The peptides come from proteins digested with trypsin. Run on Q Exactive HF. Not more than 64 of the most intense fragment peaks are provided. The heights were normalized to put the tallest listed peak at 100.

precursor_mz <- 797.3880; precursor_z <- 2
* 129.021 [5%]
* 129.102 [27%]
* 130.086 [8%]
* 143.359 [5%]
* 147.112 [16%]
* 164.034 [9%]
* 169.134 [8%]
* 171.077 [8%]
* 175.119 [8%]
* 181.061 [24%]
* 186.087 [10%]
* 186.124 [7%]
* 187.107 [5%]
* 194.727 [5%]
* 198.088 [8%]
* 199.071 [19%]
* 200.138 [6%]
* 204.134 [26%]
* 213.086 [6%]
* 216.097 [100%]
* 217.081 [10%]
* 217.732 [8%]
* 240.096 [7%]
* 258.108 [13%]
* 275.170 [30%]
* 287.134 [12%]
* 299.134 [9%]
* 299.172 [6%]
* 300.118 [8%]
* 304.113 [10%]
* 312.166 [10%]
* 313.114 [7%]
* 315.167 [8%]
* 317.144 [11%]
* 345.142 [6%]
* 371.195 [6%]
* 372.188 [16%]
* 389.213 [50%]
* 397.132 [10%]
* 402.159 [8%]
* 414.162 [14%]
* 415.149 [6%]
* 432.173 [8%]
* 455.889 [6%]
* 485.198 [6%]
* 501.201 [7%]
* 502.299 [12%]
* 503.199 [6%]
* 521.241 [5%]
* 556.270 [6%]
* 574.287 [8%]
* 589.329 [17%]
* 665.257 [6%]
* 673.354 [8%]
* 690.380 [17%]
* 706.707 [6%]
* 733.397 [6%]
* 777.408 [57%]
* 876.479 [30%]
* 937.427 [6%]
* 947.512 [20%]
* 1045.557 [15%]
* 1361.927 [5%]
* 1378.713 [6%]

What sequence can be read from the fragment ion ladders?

Neutral mass 1592.761 Da (precursor m/z 797.3880, 2+).

y ladder, read from the C-terminal end, beginning with water plus a proton (19.018):
y1 147.112: +128.094 = K
y2 204.134: +57.022 = G
y3 275.170: +71.036 = A
y4 389.213: +114.043 = N
y5 502.299: +113.086 = L/I
y6 589.329: +87.030 = S
y7 690.380: +101.051 = T
y8 777.408: +87.028 = S
y9 876.479: +99.071 = V
y10 947.512: +71.033 = A
Subtract the last y ion from the whole peptide (MH+): 646.26 = an unassigned stretch

We read the b series from the N-terminus, starting from a proton (1.007):
b2 216.097: +215.090 = maybe N + T, or Q + S; order not shown
b3 317.144: +101.047 = T
b4 432.173: +115.029 = D

b 432.173 plus y 947.512 differs from the neutral mass plus two protons by 215.09 = maybe N + T, or Q + S; order not shown

These steps get as far as {215.090}TD{215.09}AVSTSLNAGK, leaving the gaps open. L = Leu or Ile.

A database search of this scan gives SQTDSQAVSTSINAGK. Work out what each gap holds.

SQ weighs 215.091, for the gap of 215.090.
SQ weighs 215.091, for the gap of 215.09.
Its calculated mass is 1592.764 Da, and the precursor gives 1592.761.

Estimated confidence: near certain
Peak identities: y1 = 147.112 | y2 = 204.134 | y3 = 275.170 | y4 = 389.213 | y5 = 502.299 | y6 = 589.329 | y7 = 690.380 | y8 = 777.408 | y9 = 876.479 | y10 = 947.512 | b2 = 216.097 | b3 = 317.144 | b4 = 432.173 | y1-H2O = 129.102 | y1-NH3 = 130.086 | y2-H2O = 186.124 | y2-NH3 = 187.107 | y4-NH3 = 372.188 | y7-NH3 = 673.354 | b2-H2O = 198.088 | b2-NH3 = 199.071 | b3-H2O = 299.134 | b3-NH3 = 300.118 | b4-H2O = 414.162 | b4-NH3 = 415.149 | internal NA = 186.087 | internal TD = 217.081 | internal SQA = 287.134 | internal QAV = 299.172 | internal TDS = 304.113 | internal SIN = 315.167 | internal QTD = 345.142 | internal DSQA = 402.159